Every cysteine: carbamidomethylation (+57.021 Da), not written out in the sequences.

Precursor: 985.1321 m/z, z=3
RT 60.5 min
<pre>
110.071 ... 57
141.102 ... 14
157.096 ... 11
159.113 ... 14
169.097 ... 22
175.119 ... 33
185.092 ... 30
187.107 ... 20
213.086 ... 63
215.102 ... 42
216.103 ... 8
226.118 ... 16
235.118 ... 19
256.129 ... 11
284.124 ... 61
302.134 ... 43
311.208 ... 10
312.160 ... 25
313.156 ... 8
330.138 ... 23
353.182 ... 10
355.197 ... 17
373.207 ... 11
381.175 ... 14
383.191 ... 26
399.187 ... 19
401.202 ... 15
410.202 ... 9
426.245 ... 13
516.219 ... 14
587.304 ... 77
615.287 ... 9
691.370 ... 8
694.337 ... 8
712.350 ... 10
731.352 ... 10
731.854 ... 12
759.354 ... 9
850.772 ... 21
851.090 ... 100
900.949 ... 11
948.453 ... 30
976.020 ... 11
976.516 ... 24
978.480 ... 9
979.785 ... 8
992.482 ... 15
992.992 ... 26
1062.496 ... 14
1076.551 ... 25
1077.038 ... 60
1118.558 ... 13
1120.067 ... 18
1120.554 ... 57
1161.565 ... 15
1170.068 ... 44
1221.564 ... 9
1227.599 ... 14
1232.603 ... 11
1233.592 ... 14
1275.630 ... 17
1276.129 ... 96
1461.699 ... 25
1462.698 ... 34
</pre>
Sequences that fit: {"NSQWVPTLPNSSHHLDAVPCSTTINR + a sodium ion in place of a proton (+21.982 Da) (site open)": 0.40}
Explained peaks: y1 = 175.119, y6 = 691.370, y8 = 948.453, y10 = 1118.558, y21^2+ = 1170.068, b3 = 330.138, b4 = 516.219, b5 = 615.287, y19-NH3^2+ = 1062.496, imm H = 110.071

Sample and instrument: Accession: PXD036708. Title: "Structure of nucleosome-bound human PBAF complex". This sample is of Homo sapiens origin. Recorded for this sample: strain: Expi293F; material: purified recombinant PBAF complex bound to acetylated nucleosome; treatment: DSS cross-linking with ADP-BeF3. Enzyme used for proteolysis: trypsin. Spectra were acquired by HCD fragmentation; the instrument was Q Exactive.